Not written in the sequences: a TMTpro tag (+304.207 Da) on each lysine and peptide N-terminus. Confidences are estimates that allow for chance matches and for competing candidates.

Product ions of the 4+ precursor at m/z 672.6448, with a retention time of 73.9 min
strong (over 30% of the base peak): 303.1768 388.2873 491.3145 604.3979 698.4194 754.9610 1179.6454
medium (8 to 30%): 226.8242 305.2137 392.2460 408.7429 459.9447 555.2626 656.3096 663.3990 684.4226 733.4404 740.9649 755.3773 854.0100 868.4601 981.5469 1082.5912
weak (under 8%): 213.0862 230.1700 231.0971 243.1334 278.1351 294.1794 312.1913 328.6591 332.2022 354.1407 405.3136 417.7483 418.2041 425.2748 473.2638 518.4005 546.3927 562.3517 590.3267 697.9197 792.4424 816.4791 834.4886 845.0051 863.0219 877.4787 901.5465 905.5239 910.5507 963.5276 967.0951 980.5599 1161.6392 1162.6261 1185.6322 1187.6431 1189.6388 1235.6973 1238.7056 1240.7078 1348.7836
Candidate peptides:
1. SVIETEKIPTLLVTHDQR	confident
Calculated monoisotopic mass: 2686.5515 Da | Share of listed intensity explained: 80% | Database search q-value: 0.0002 | Neutral mass: 2686.550 Da
Interpreted peaks:
y2+	303.1768
y3+	418.2041
y4+	555.2626
y4++	278.1351
y5+	656.3096
y5++	328.6591
y6+	755.3773
y7+	868.4601
y8+	981.5469
y9+	1082.5912
y10+	1179.6454
y10++	590.3267
y12++	863.0219
b1+	392.2460
b2+	491.3145
b3+	604.3979
b4+	733.4404
b5+	834.4886
b6+	963.5276
b7++	698.4194
b8++	754.9610
b10++	854.0100
b11++	910.5507
b12++	967.0951
y10-H2O+	1161.6392
y10-NH3+	1162.6261
b5-H2O+	816.4791
b10-H2O++	845.0051
b11-H2O++	901.5465
internal-ET-H2O	213.0862
internal-ET	231.0971
internal-IE	243.1334
internal-IPT-H2O	294.1794
internal-IPT	312.1913
internal-THD	354.1407
internal-IPTL	425.2748
internal-KI-CO	518.4005
internal-KI	546.3927
internal-EK	562.3517
internal-TEK	663.3990
internal-ETEK	792.4424
tag ion	305.2137

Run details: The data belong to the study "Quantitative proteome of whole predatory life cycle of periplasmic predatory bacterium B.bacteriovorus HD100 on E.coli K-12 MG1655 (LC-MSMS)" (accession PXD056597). Source organism: Bdellovibrio bacteriovorus HD100. Conditions of this sample: strain: HD100 and K-12 MG1655; material: cell pellet; genotype: wild type; medium: Ca/HEPES buffer. enzyme=trypsin. Measurements were performed with Orbitrap Fusion Lumos as the instrument.